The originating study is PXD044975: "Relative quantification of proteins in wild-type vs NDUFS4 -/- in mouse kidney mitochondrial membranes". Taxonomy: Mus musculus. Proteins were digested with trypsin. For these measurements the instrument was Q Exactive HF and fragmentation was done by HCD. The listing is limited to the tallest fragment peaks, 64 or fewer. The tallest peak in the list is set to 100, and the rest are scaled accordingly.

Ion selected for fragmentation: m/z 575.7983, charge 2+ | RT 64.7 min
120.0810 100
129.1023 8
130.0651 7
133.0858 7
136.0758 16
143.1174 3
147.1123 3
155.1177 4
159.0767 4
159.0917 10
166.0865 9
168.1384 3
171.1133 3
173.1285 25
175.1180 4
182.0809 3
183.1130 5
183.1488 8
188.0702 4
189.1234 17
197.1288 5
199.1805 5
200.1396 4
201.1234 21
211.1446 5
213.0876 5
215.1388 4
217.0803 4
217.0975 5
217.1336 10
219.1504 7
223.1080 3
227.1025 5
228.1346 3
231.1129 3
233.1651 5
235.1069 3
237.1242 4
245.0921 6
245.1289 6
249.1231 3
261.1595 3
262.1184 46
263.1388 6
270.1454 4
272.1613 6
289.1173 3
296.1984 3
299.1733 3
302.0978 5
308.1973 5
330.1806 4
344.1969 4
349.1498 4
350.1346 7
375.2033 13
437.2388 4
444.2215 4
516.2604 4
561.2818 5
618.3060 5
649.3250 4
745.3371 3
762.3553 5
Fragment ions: 189.1234 = y2, 262.1184 = b2, 375.2033 = b3, 561.2818 = b4, 618.3060 = b5, 762.3553 = b7, 171.1133 = y2-H2O, 245.0921 = b2-NH3, 745.3371 = b7-NH3, 173.1285 = SL-CO internal, 183.1130 = SL-H2O internal, 200.1396 = NI-CO internal, 201.1234 = SL internal, 228.1346 = NI internal, 120.0810 = imm(F), 159.0917 = imm(W)
Peptide candidates:
1) FNIWGGSLSLG (almost certain, 99%)
Chemical formula: C54H79N13O15
Precursor error: +0.2 ppm
Share of listed intensity explained: 54%
Backbone bonds with an ion: 6 of 10
From protein: Trifunctional enzyme subunit beta, mitochondrial (Hadhb, Q99JY0)
Organism: Mus musculus
Termini: one end was not made by the enzyme